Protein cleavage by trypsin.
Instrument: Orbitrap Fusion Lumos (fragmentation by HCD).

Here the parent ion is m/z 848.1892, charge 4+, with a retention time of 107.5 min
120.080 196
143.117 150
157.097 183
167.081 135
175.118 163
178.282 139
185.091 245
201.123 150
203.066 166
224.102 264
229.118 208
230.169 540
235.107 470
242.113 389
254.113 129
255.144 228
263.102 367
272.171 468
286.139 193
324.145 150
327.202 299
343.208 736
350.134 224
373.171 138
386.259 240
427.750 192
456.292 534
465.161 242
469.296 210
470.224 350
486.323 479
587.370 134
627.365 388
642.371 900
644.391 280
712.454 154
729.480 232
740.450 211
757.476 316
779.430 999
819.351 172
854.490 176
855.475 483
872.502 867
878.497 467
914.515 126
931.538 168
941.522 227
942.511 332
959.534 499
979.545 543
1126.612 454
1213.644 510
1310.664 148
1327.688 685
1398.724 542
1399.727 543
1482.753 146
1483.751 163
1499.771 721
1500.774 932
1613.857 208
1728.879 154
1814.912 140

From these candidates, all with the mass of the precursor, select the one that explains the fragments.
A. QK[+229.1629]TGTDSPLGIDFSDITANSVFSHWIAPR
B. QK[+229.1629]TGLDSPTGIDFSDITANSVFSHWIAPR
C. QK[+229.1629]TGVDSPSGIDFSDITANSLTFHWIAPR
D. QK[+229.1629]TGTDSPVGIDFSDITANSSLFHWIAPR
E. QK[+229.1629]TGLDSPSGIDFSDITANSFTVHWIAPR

QK[+229.1629]TGLDSPSGIDFSDITANSFTVHWIAPR (E). Ion types: b and y; matched: 9 for A, 12 for B, 9 for C, 15 for D and 20 for E.

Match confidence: 99%
Assigned peaks:
mz,ion
120.080,Imm-F
157.097,internal-SP-CO
167.081,internal-SP-H2O
175.118,y1
185.091,internal-SP
201.123,internal-TV
203.066,internal-DS
224.102,internal-PSG-H2O
229.118,internal-LD
230.169,intact tag
235.107,internal-FS
242.113,internal-PSG
255.144,y2-NH3
263.102,internal-DF
272.171,y2
286.139,internal-GLD
324.145,internal-HW
343.208,y3
350.134,internal-DFS
373.171,internal-GLDS
427.750,b6-H2O^2
456.292,y4
465.161,internal-DFSD
469.296,b2-NH3
470.224,internal-PSGID
486.323,b2
587.370,b3
627.365,b4-NH3
642.371,y5
644.391,b4
729.480,a5
740.450,b5-NH3
757.476,b5
779.430,y6
854.490,b6-H2O
855.475,b6-NH3
872.502,b6
878.497,y7
931.538,a7
941.522,b7-H2O
942.511,b7-NH3
959.534,b7
979.545,y8
1126.612,y9
1213.644,y10
1310.664,y11-NH3
1327.688,y11
1398.724,y12
1399.727,y12 M+1
1482.753,y13-NH3
1483.751,y13-NH3 M+1
1499.771,y13
1500.774,y13 M+1
1814.912,y16